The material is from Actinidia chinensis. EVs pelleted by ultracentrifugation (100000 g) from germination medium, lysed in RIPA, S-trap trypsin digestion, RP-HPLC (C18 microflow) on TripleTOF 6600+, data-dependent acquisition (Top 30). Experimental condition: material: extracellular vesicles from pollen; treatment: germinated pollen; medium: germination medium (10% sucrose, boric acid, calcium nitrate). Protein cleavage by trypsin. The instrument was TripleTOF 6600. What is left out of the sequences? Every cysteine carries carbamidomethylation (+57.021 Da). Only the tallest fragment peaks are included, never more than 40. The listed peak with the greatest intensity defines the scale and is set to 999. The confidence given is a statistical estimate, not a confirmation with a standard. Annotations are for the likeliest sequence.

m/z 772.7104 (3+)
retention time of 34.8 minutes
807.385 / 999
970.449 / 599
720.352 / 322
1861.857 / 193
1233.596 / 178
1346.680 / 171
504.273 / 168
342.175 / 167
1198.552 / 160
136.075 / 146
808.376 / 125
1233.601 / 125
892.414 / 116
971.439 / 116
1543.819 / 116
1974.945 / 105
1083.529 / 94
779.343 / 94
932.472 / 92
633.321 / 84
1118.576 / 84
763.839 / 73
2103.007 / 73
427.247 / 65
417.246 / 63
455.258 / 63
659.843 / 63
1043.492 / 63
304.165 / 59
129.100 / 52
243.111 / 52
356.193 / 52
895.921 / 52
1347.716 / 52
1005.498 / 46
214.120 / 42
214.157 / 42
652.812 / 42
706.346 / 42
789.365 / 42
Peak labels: 304.17 is y2, 417.25 is y3, 504.27 is y4, 633.32 is y5, 720.35 is y6, 807.39 is y7, 970.45 is y8, 1083.53 is y9, 1198.55 is y10, 895.92 is y14 2+, 1861.86 is y15, 1974.95 is y16, 2103.01 is y17, 214.12 is b2, 342.18 is b3, 455.26 is b4, 932.47 is b8, 1118.58 is b9, 1233.60 is b10, 1346.68 is b11, 789.37 is y7-H2O, 1043.49 is y17-NH3 2+, 243.11 is int(NQ), 356.19 is int(NQI), 136.08 is Imm-Y
ID: VNQIADKYWDLYSSESLER
Assignment confidence: secure, 99%
Other possibilities: none
Modified residues: none; Formula: C103H154N26O35; Error: +1.0 ppm; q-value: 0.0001; Protein's organism: Actinidia chinensis; Neutral mass: 2315.109 Da